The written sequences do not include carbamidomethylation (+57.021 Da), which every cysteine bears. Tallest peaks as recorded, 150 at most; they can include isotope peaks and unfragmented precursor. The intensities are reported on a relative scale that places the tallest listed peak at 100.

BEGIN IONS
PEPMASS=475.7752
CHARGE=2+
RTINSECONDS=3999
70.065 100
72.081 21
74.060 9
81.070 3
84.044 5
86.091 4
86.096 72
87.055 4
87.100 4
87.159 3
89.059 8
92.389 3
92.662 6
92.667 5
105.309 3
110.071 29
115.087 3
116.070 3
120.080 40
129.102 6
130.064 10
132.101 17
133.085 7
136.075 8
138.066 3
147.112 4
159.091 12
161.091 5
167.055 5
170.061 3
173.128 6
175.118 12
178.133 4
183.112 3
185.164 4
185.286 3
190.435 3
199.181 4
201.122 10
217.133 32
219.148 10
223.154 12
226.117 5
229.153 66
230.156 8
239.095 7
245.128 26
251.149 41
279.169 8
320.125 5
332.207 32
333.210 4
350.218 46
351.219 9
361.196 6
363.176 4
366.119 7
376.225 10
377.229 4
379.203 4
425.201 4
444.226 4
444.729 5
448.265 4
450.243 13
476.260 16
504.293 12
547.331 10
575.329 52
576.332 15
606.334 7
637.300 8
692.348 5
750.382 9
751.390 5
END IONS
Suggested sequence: HLVPGAPFL
Conf.: confident, 99%
Theoretical neutral mass: 949.5385 Da
Error: -2.8 ppm
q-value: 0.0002
Measured neutral mass: 949.536 Da
Order not shown by the fragments: H1-L2, P4-G5
Annotation:
m/z 70.065: imm P
m/z 72.081: imm V
m/z 86.096: imm L/I
m/z 87.100: imm L/I iso1
m/z 110.071: imm H
m/z 120.080: imm F
m/z 132.101: y1
m/z 217.133: internal-PF-28
m/z 223.154: a2
m/z 226.117: internal-PGA
m/z 245.128: internal-PF
m/z 251.149: b2
m/z 279.169: y2
m/z 332.207: b3-18
m/z 333.210: b3-18 iso1
m/z 350.218: b3
m/z 351.219: b3 iso1
m/z 376.225: y3
m/z 377.229: y3 iso1
m/z 504.293: b5
m/z 547.331: a6
m/z 575.329: b6
m/z 576.332: b6 iso1

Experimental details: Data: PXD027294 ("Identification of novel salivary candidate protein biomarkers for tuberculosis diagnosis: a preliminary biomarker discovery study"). The biological material was derived from Homo sapiens. The sample: material: saliva. The digest was prepared with trypsin. Data were collected with HCD fragmentation on Q Exactive.